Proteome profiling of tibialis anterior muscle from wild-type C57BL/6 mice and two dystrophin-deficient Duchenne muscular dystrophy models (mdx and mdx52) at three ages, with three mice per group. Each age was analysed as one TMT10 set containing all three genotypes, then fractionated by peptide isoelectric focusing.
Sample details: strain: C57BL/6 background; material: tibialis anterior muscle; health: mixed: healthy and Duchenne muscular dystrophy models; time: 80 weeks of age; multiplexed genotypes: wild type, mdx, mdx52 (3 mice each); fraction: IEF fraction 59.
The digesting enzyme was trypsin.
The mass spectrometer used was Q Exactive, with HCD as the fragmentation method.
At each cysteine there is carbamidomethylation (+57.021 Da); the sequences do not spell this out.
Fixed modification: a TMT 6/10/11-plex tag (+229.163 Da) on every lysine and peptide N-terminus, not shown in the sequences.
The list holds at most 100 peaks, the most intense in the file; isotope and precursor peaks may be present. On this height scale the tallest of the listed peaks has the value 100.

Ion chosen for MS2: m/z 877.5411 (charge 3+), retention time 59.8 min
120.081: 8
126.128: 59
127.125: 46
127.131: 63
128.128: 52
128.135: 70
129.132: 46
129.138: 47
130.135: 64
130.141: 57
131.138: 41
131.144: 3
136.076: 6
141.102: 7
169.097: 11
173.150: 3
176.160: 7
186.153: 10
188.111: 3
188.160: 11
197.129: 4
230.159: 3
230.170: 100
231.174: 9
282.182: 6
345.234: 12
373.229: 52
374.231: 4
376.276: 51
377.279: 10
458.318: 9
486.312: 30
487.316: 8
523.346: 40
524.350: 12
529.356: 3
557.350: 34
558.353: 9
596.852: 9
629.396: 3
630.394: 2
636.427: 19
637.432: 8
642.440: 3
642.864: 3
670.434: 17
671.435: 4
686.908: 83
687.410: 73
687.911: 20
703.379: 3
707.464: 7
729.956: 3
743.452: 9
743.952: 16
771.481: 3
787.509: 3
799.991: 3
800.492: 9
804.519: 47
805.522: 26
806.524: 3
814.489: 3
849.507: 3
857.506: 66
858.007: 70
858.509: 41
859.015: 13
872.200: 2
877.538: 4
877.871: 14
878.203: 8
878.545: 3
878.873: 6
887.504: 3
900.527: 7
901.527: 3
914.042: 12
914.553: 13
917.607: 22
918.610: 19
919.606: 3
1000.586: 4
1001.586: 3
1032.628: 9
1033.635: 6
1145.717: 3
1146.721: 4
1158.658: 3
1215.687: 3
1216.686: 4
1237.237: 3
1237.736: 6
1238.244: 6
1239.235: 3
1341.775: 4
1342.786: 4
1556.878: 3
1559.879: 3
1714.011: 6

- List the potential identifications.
  E(+14.02)LALTEKDIIDLPALFK
Reliability: 90%

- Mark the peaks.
  376.276: y1, 523.346: y2, 636.427: y3, 707.464: y4, 804.519: y5, 917.607: y6, 1032.628: y7, 1145.717: y8, 373.229: b1, 486.312: b2, 557.350: b3, 670.434: b4, 771.481: b5, 900.527: b6, 629.396: b7++, 686.908: b8++, 743.452: b9++, 799.991: b10++, 1714.011: b11, 857.506: b11++, 914.042: b12++, 345.234: a1, 458.318: a2, 529.356: a3, 642.440: a4, 877.538: precursor+++, 141.102: PA-CO internal, 169.097: PA internal, 282.182: LPA internal, 703.379: TEKD internal, 120.081: imm(F), 230.170: whole tag, 126.128: reporter, 127.125: reporter, 127.131: reporter, 128.128: reporter, 128.135: reporter, 129.132: reporter, 129.138: reporter, 130.135: reporter, 130.141: reporter, 131.138: reporter, 131.144: reporter, 231.174: whole tag iso1, 374.231: b1 iso1, 377.279: y1 iso1, 487.316: b2 iso1, 524.350: y2 iso1, 558.353: b3 iso1, 637.432: y3 iso1, 671.435: b4 iso1, 687.410: b8++ iso1, 687.911: b8++ iso2, 743.952: b9++ iso1, 805.522: y5 iso1, 806.524: y5 iso2, 858.007: b11++ iso1, 858.509: b11++ iso2, 859.015: b11++ iso3, 901.527: b6 iso1, 918.610: y6 iso1, 919.606: y6 iso2, 1033.635: y7 iso1, 1146.721: y8 iso1